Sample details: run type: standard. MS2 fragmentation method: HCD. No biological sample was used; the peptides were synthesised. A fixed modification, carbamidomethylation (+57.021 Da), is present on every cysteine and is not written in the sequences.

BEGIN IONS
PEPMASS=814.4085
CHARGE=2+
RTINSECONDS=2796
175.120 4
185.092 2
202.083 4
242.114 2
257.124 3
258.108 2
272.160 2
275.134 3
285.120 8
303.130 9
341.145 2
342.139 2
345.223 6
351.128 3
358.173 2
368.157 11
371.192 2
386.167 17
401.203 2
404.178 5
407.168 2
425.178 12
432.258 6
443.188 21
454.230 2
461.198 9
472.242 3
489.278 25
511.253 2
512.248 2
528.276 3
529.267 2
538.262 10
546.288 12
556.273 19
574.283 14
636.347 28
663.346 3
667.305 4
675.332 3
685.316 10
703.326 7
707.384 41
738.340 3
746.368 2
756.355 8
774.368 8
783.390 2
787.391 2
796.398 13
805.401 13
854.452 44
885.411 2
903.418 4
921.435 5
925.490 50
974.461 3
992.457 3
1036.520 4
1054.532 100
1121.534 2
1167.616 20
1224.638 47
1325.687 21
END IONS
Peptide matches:
1. SGGTTGIEAFAFGSGLR	secure, 99%
Modifications: none | Elemental formula: C71H110N20O24 | Mass error: +1.4 ppm | Intensity explained: 86% | Residues the ladder does not order: S1-G3, G15-L16
Peak identities:
mz,ion
175.12,y(1)
345.22,y(3)
432.26,y(4)
489.28,y(5)
636.35,y(6)
707.38,y(7)
854.45,y(8)
925.49,y(9)
1054.53,y(10)
1167.62,y(11)
1224.64,y(12)
1325.69,y(13)
663.35,y(13)^2
202.08,b(3)
303.13,b(4)
404.18,b(5)
461.20,b(6)
574.28,b(7)
703.33,b(8)
774.37,b(9)
921.44,b(10)
1036.52,y(10)-H2O
285.12,b(4)-H2O
386.17,b(5)-H2O
443.19,b(6)-H2O
556.27,b(7)-H2O
685.32,b(8)-H2O
756.36,b(9)-H2O
903.42,b(10)-H2O
974.46,b(11)-H2O
1121.53,b(12)-H2O
275.13,a(4)
546.29,a(7)
675.33,a(8)
746.37,a(9)
805.40,precursor-H2O^2
272.16,internal TGI
371.19,internal GIEA
401.20,internal TGIE